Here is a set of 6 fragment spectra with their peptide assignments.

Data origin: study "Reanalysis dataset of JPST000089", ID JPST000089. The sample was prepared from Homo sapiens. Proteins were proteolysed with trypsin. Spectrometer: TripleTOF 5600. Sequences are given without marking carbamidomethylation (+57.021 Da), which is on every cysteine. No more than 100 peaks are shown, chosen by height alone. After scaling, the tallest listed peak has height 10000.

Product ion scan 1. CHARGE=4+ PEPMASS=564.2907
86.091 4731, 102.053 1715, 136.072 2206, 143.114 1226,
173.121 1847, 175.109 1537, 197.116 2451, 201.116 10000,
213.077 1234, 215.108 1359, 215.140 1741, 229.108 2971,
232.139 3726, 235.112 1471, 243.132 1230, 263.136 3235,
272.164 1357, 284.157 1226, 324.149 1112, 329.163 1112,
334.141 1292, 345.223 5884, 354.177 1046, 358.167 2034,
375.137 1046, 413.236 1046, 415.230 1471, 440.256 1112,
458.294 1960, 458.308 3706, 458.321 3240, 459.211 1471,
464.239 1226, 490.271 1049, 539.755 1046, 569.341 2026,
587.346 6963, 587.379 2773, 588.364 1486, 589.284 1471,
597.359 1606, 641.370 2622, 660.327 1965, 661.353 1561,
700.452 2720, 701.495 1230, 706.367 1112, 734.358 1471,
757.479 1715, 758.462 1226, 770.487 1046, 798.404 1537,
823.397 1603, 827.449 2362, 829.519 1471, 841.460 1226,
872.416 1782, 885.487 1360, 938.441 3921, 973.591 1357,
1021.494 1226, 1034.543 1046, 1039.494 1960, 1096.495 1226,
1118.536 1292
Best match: DLETPPHWAAYDTGLELLGR - 0.90
PTMs: none; Molecular formula: C102H152N26O32; Calculated mass: 2253.1066 Da; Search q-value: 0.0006; Protein match: Prolyl 3-hydroxylase 3 (P3H3, Q8IVL6); Protein's organism: Homo sapiens; Precursor neutral mass: 2253.134 Da
Ion assignments: 232.139 [y2 +GR], 345.223 [y3 +L], 458.308 [y4 +L], 587.346 [y5 +E], 358.167 [b3 +DLE], 459.211 [b4 +T], 1118.536 [b10], 569.341 [y5-H2O], 841.460 [y8-NH3], 413.236 [internal GLEL], 589.284 [internal PPHWA], 660.327 [internal PPHWAA]

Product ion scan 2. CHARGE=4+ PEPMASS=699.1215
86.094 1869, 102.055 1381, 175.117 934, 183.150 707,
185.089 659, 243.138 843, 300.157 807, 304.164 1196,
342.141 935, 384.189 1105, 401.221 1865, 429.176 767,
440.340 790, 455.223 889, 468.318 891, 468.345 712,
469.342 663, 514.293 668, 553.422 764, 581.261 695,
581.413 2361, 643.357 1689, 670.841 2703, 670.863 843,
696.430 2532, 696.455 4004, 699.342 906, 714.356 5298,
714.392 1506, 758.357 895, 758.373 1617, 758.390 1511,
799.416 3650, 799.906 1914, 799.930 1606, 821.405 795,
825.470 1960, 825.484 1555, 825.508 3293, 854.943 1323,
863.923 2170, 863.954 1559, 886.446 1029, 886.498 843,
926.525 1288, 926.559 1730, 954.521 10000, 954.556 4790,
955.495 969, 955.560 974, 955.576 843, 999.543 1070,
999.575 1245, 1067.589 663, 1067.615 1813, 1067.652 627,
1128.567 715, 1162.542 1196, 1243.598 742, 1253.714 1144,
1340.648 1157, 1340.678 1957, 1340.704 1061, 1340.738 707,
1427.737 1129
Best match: RLVVLDEELEGISPDELKDELPER - 0.99
PTMs: none; Molecular formula: C121H201N31O44; Calculated mass: 2792.4444 Da; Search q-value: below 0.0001; Protein match: Glia maturation factor beta (GMFB, P60983); Protein's organism: Homo sapiens; Precursor neutral mass: 2792.457 Da
Ion assignments: 175.117 [y1 +R], 304.164 [y2 +E], 401.221 [y3 +P], 514.293 [y4 +L], 758.373 [y6 +DE], 886.446 [y7 +K], 999.543 [y8 +L], 1128.567 [y9 +E], 1243.598 [y10 +D], 1340.678 [y11 +P], 670.841 [y11²⁺], 714.356 [y12²⁺ +S], 799.416 [y14²⁺ +GI], 863.923 [y15²⁺ +E], 581.413 [b5], 696.430 [b6 +D], 825.484 [b7 +E], 954.521 [b8 +E], 1067.615 [b9 +L], 384.189 [y3-NH3], 553.422 [a5], 926.525 [a8], 300.157 [internal LEG], 86.094 [imm. L/I], 102.055 [imm. E]

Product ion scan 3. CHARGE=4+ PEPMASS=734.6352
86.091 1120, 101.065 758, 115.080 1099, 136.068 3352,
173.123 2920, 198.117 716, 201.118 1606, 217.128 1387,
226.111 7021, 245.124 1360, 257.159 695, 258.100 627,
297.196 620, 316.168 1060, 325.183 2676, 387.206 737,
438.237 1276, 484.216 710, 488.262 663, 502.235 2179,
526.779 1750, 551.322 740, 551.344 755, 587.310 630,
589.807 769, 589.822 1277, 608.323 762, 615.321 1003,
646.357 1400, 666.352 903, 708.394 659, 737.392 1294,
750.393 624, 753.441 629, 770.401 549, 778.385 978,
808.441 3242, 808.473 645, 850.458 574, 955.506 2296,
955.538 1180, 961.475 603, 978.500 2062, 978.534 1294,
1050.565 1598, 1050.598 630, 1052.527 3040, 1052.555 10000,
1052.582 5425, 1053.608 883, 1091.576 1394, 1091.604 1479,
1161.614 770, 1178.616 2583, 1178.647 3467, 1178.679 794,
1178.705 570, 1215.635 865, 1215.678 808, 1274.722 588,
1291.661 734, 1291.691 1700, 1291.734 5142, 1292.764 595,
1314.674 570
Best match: [Acetyl]-MKVFFLFAVLFCLVQTNSVHISHR - 0.85; or anything else - 0.15
PTMs: acetylation on the N-terminus; Molecular formula: C138H211N35O32S2; Calculated mass: 2934.5401 Da; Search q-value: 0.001; Protein match: Isoform EP2B of Sperm-associated antigen 11B (SPAG11B, Q08648-2); Protein's organism: Homo sapiens; Precursor neutral mass: 2934.512 Da
Ion assignments: 325.183 [y5²⁺], 217.128 [y5³⁺], 1050.565 [y9], 1178.616 [y10 +Q], 589.807 [y10²⁺], 201.118 [b3²⁺ +[Acetyl]-MKV], 808.441 [b6 +FFL], 955.506 [b7 +F]

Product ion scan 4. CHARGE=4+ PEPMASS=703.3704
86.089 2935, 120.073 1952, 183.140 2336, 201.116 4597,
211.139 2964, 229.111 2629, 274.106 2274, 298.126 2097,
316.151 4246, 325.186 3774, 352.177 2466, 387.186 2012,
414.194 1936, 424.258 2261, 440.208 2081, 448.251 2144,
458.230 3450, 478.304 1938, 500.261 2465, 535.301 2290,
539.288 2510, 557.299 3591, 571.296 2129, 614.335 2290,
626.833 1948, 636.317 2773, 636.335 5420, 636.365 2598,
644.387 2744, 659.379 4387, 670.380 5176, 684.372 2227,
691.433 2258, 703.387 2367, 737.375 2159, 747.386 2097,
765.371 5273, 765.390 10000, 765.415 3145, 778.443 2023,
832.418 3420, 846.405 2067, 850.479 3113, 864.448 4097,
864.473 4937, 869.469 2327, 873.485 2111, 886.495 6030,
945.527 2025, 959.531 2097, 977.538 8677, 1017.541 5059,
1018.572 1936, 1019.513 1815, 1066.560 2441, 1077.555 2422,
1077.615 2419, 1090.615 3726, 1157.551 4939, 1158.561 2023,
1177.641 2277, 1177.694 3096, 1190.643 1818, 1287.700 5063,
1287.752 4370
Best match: LSDALAVEDDQVAPVPLNVVETSSSVR - 0.90
PTMs: none; Molecular formula: C120H200N32O45; Calculated mass: 2809.4345 Da; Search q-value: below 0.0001; Protein match: Kinectin (KTN1, Q86UP2); Protein's organism: Homo sapiens; Precursor neutral mass: 2809.452 Da
Ion assignments: 448.251 [y4], 636.335 [y6 +TS], 765.371 [y7 +E], 864.448 [y8 +V], 1077.555 [y10 +NV], 539.288 [y10²⁺], 1190.643 [y11 +L], 1287.700 [y12 +P], 316.151 [b3 +LSD], 387.186 [b4 +A], 670.380 [b7 +LAV], 1157.551 [b11], 274.106 [internal SDA], 325.186 [internal PLN], 424.258 [internal VPLN], 1158.561 [b11 isotope]

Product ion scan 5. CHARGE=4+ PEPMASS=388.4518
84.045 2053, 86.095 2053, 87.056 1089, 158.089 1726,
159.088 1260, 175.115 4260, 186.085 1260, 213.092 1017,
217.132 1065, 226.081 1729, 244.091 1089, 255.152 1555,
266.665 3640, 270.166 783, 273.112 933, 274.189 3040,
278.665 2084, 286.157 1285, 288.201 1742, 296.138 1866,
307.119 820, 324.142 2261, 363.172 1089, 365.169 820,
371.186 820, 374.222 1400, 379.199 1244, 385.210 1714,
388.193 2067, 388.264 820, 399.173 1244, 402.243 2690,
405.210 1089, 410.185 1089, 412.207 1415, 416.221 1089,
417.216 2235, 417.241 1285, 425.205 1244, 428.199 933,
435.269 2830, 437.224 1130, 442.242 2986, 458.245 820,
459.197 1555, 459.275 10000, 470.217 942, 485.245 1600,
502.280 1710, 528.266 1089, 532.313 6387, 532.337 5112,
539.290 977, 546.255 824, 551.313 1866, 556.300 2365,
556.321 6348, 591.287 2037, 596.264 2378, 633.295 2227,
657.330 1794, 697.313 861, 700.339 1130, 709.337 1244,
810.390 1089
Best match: NALWHTGNTPGQVR - 0.90
PTMs: none; Molecular formula: C67H103N23O20; Calculated mass: 1549.7750 Da; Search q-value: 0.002; Precursor neutral mass: 1549.778 Da
Ion assignments: 274.189 [y2 +VR], 402.243 [y3 +Q], 459.275 [y4 +G], 556.321 [y5 +P], 278.665 [y5²⁺], 186.085 [b2 +NA], 485.245 [b4 +LW], 442.242 [y4-NH3], 539.290 [y5-NH3], 87.056 [a1], 158.089 [a2], 296.138 [internal HTG], 84.045 [imm. Q-NH3], 86.095 [imm. L/I]

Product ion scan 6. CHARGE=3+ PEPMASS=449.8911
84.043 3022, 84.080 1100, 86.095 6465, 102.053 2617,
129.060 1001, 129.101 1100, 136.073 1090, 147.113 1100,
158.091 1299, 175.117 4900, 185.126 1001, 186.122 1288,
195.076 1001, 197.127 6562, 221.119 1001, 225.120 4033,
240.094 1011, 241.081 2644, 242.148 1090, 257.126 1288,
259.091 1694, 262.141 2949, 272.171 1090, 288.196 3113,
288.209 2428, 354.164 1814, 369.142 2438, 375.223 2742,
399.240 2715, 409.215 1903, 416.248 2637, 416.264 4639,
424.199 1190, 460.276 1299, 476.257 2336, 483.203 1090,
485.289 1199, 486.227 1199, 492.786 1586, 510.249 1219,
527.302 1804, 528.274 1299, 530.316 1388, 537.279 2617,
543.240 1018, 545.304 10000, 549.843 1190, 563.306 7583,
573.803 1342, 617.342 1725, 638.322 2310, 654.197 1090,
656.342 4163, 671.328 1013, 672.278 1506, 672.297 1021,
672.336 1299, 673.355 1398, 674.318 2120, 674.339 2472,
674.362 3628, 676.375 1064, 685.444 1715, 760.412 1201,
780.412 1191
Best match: QLDEGEISTIDK - 0.99
PTMs: none; Molecular formula: C56H94N14O24; Calculated mass: 1346.6565 Da; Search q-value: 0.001; Protein match: Prolyl 4-hydroxylase subunit alpha-1 (P4HA1, P13674); Protein's organism: Homo sapiens; Precursor neutral mass: 1346.651 Da
Ion assignments: 147.113 [y1 +K], 262.141 [y2 +D], 375.223 [y3 +I], 563.306 [y5 +ST], 676.375 [y6 +I], 242.148 [b2 +QL], 486.227 [b4 +DE], 543.240 [b5 +G], 672.278 [b6 +E], 129.101 [y1-H2O], 225.120 [b2-NH3], 674.339 [parent²⁺], 84.080 [imm. K-NH3], 86.095 [imm. L/I]